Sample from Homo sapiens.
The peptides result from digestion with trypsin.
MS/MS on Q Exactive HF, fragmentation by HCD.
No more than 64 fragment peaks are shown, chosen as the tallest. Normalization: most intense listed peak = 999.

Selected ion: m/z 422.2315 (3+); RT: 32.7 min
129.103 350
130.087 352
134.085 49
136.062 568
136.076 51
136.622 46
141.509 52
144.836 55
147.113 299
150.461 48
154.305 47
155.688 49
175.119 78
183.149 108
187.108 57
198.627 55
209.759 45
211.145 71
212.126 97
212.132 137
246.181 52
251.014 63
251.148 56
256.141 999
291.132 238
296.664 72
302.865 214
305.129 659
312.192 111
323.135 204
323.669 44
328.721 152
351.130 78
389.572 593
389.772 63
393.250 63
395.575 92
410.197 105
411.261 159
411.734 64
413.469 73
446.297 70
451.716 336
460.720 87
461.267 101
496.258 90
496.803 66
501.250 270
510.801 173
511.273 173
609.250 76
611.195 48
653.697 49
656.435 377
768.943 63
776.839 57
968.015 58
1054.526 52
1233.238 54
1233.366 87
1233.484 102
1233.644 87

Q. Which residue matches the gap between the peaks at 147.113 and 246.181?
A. Gap: 99.068 | Match: valine (V) | Residue mass: 99.068

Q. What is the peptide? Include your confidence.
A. DRRT[Phospho]PITVVK (0.99)

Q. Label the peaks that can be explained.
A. b4-H3PO4²⁺ 256.141, b4²⁺ 305.129, prec-H3PO4³⁺ 389.572, y6 656.435, y1-NH3 130.087, y1-H2O 129.103, b7-H2O²⁺ 451.716, y1 147.113, b8-H2O²⁺ 501.250, b9-H3PO4²⁺ 510.801, b4-H3PO4 511.273, internal PITV 411.261, y6²⁺ 328.721, internal PIT 312.192, internal PI-CO 183.149, b6²⁺ 410.197, b8-H3PO4²⁺ 461.267, b7²⁺ 460.720, b4 609.250, internal PI 211.145, y4 446.297, b7-H3PO4²⁺ 411.734, y2 246.181